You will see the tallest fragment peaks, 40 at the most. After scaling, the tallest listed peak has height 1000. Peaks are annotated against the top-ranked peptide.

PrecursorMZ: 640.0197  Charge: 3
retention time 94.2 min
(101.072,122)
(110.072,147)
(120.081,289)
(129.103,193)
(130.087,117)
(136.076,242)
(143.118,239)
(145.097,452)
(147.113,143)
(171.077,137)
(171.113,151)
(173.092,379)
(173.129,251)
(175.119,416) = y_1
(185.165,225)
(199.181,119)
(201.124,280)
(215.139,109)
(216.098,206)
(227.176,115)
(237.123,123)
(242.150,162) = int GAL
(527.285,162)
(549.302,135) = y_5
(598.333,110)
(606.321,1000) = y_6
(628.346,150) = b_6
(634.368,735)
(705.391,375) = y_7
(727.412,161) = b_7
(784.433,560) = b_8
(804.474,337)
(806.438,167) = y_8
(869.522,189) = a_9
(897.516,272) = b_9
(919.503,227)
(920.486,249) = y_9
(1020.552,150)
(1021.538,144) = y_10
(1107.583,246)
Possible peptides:
  ERGALTVGITNTVGSSISR, probability 99%
Theoretical neutral mass: 1917.0280 Da; Precursor mass error: +4.9 ppm; Bonds covered: 10 of 18

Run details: The origin of the sample is Homo sapiens. Conditions of this sample: method: Q Exactive, LC-MS/MS. Digestion of the proteins employed trypsin. Fragmented by HCD.